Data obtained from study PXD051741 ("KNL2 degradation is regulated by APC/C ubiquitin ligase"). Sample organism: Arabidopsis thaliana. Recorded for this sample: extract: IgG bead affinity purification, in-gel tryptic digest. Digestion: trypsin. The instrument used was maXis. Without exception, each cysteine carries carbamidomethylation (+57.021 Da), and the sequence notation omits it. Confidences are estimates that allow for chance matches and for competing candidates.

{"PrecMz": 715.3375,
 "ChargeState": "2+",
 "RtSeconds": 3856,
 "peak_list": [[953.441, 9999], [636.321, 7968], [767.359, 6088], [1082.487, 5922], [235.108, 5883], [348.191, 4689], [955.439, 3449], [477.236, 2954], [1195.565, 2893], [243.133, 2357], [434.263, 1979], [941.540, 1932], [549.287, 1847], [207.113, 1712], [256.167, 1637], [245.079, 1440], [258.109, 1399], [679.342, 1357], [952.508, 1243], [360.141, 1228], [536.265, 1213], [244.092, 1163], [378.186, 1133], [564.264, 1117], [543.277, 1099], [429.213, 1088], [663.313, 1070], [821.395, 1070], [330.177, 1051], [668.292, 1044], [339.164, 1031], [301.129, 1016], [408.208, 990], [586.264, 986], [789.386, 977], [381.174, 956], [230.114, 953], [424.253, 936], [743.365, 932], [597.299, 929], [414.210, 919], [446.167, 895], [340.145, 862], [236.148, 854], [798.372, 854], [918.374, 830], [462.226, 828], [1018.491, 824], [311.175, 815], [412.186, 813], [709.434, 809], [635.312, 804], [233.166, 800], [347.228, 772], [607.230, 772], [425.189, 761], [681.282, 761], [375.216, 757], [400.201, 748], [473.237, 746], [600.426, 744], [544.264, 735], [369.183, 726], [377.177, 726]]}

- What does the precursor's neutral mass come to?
  That works out to 1428.660 Da: (m/z − 1.00728) × 2.

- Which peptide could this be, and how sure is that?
  SFLEWMSDSISK [0.99]

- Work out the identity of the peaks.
  y(8) = 953.441, y(6) = 636.321, y(7) = 767.359, y(9) = 1082.487, b(2) = 235.108, b(3) = 348.191, b(4) = 477.236, y(10) = 1195.565, LE internal = 243.133, y(4) = 434.263, y(5) = 549.287, a(2) = 207.113, LEW internal = 429.213, b(5) = 663.313, b(3)-H2O = 330.177, y(3) = 347.228

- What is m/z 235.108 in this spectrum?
  m/z 235.108 represents b(2), namely the first 2 residues (SF), charge 1+.